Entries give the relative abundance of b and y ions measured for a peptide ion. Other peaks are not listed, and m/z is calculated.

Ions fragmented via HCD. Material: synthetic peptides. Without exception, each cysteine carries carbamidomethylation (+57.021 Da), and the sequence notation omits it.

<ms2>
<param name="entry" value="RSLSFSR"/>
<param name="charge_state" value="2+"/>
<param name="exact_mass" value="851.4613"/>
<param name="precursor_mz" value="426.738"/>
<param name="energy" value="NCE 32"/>
<mass_to_charge>175.119 244.140 262.151 339.682 357.224 409.219 444.257 496.251 591.325 609.336 678.357 696.367</mass_to_charge>
<relInt>71.7 5.9 6.2 3.0 8.7 33.0 37.0 23.4 50.3 38.8 43.3 100.0</relInt>
<annotation>"y1" "b2" "y2" "b6(2+)" "b3" "y3" "b4" "y4" "b5" "y5" "b6" "y6"</annotation>
</ms2>

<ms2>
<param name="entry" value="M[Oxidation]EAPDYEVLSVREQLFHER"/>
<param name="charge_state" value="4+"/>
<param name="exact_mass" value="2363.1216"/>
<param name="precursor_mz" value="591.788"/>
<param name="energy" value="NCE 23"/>
<mass_to_charge>175.119 277.085 294.648 348.122 434.230 441.220 471.925 504.948 547.962 557.791 560.202 588.289 602.316 607.325 640.659 650.841 673.009 696.688 701.373 707.383 723.265 739.703 756.918 821.439 829.432 852.308 888.927 902.971 951.376 960.484</mass_to_charge>
<relInt>1.0 28.9 1.2 28.4 1.4 3.8 15.6 15.2 5.2 4.7 9.2 11.9 2.1 13.4 0.9 77.4 95.3 45.5 1.0 100.0 13.0 3.6 39.1 5.5 2.1 32.7 1.8 3.4 12.0 2.8</relInt>
<annotation>"y1" "b2" "y4(2+)" "b3" "y10(3+)" "y3" "y11(3+)" "y12(3+)" "y13(3+)" "y8(2+)" "b5" "y4" "y14(3+)" "y9(2+)" "y15(3+)" "y10(2+)" "y16(3+)" "y17(3+)" "y5" "y11(2+)" "b6" "y18(3+)" "y12(2+)" "y13(2+)" "y6" "b7" "b15(2+)" "y14(2+)" "b8" "y15(2+)"</annotation>
</ms2>

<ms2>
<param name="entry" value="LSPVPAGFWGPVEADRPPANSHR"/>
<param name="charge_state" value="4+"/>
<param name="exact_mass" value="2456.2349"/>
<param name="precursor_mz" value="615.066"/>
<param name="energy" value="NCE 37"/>
<mass_to_charge>175.119 201.123 298.176 374.192 389.701 397.245 467.752 482.580 525.265 560.784 625.305 674.839 681.343 723.366 751.877 778.395 844.916 918.450 946.961 982.480 1031.006</mass_to_charge>
<relInt>35.7 30.9 3.8 5.1 8.5 5.3 31.5 13.8 6.9 37.2 86.8 46.3 5.4 87.3 100.0 32.8 33.3 7.8 14.8 19.0 15.1</relInt>
<annotation>"y1" "b2" "b3" "y10(3+)" "y7(2+)" "b4" "y8(2+)" "y13(3+)" "y9(2+)" "y10(2+)" "y11(2+)" "y12(2+)" "y6" "y13(2+)" "y14(2+)" "y7" "y15(2+)" "y16(2+)" "y17(2+)" "y18(2+)" "y19(2+)"</annotation>
</ms2>

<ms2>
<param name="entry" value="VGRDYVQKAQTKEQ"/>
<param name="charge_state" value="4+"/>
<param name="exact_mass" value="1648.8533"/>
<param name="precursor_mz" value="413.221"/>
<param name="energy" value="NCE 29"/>
<mass_to_charge>147.076 157.097 214.616 276.119 296.148 313.198 317.164 345.682 352.682 353.865 404.214 408.219 409.711 416.223 416.730 428.225 480.759 498.595 501.935 505.262 517.602 530.293 591.289 611.825 623.831 633.320 690.357 704.357 818.416 832.452 960.511</mass_to_charge>
<relInt>12.9 0.2 3.3 2.1 1.9 0.8 0.3 0.4 0.8 0.5 5.8 2.2 0.3 0.4 8.2 8.8 8.6 2.4 0.6 12.4 100.0 5.2 35.3 1.2 0.3 8.6 2.5 16.7 1.4 5.7 0.6</relInt>
<annotation>"y1" "b2" "b4(2+)" "y2" "b5(2+)" "b3" "y5(2+)" "b6(2+)" "y6(2+)" "y9(3+)" "y3" "y10(3+)" "b7(2+)" "b11(3+)" "y7(2+)" "b4" "y8(2+)" "y12(3+)" "b13(3+)" "y4" "y13(3+)" "y9(2+)" "b5" "y10(2+)" "b11(2+)" "y5" "b6" "y6" "b7" "y7" "y8"</annotation>
</ms2>

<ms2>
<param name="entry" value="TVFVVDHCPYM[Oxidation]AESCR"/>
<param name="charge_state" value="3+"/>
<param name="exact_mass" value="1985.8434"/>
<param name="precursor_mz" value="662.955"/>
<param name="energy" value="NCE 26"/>
<mass_to_charge>175.119 201.123 348.192 422.182 551.224 622.261 663.755 721.268 769.297 770.802 820.337 893.871 958.445 1029.413 1189.443</mass_to_charge>
<relInt>2.0 27.5 9.6 2.7 5.5 12.4 3.4 10.6 6.4 26.6 28.7 100.0 3.7 11.5 3.1</relInt>
<annotation>"y1" "b2" "b3" "y3" "y4" "y5" "y10(2+)" "y11(2+)" "y6" "y12(2+)" "y13(2+)" "y14(2+)" "b8" "y8" "y9"</annotation>
</ms2>